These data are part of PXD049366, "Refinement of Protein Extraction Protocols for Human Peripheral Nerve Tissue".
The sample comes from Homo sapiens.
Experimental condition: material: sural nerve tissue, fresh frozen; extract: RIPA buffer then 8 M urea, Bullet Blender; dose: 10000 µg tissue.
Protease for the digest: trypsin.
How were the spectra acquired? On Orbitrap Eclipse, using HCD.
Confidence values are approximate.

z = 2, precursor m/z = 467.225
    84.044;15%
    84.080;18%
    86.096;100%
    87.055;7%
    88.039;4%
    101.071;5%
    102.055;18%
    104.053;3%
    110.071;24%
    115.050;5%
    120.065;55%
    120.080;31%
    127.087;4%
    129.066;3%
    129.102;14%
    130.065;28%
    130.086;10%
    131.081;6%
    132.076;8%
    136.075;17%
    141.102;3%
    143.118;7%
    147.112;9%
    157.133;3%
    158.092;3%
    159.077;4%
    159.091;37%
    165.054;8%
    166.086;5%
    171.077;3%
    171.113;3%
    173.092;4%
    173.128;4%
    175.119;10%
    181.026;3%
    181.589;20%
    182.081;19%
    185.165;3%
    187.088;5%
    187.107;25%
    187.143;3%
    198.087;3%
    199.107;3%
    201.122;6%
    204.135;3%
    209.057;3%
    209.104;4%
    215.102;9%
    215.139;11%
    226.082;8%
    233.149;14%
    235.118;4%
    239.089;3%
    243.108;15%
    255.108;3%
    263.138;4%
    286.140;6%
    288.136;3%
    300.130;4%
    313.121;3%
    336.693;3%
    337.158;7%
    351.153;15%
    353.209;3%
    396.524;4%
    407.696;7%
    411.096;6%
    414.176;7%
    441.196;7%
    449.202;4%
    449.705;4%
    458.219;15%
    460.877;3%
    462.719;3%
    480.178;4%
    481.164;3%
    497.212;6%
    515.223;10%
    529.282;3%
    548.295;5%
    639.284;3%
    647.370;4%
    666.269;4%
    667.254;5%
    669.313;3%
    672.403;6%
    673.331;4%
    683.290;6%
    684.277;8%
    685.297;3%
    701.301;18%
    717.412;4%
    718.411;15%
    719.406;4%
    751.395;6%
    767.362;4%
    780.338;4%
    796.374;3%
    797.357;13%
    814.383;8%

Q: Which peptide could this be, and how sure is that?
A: NQGNTWLT 99%

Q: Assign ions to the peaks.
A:
84.044  imm. Q-NH3
86.096  imm. L/I
87.055  a1
101.071  imm. Q
102.055  y1-H2O
120.065  y1
159.091  imm. W
215.139  y2-H2O
226.082  b2-NH3
233.149  y2
243.108  b2
288.136  TW internal
300.130  b3
414.176  b4
458.219  precursor-H2O 2+
497.212  b5-H2O
515.223  b5
673.331  y6-H2O
683.290  b6-H2O
684.277  b6-NH3
701.301  b6
796.374  b7-H2O
797.357  b7-NH3
814.383  b7

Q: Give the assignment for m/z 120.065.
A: The ion observed at m/z 120.065 is y1. It represents the last residue (T), charge 1+.